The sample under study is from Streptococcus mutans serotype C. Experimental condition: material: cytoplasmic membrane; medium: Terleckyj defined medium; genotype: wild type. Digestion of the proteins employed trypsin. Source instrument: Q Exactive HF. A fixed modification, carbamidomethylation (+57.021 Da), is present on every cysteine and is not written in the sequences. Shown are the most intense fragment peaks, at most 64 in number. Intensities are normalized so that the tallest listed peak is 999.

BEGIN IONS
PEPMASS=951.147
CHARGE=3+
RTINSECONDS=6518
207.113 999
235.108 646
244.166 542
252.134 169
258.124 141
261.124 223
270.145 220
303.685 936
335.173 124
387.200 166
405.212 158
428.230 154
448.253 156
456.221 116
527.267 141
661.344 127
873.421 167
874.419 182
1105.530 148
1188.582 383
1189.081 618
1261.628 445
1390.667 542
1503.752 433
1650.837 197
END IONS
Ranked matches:
1) SFLGAPTAWAAQFIETEQNKSTASAPK (prob. 0.90)
Mods: none; Molecular formula: C128H195N33O41; Matched intensity: 73%; Protein: DUF1129 domain-containing protein (IGS65_009185, A0AAX1K249); Residues: 54-80; Measured neutral mass: 2850.419 Da; Order not shown by the fragments: S1-F2, L3-G4, P6-Q12, T16-K20, S21-A25, P26-K27
Annotated peaks: y2 at 244.166; y7 at 661.344; y12 at 1261.628; y13 at 1390.667; y14 at 1503.752; y15 at 1650.837; y22++ at 1188.582; b2 at 235.108; b4 at 405.212; b4-H2O at 387.200; a2 at 207.113; int(APT-H2O) at 252.134; int(AW) at 258.124; int(APT) at 270.145; int(PTAW) at 456.221; y22++ isotope at 1189.081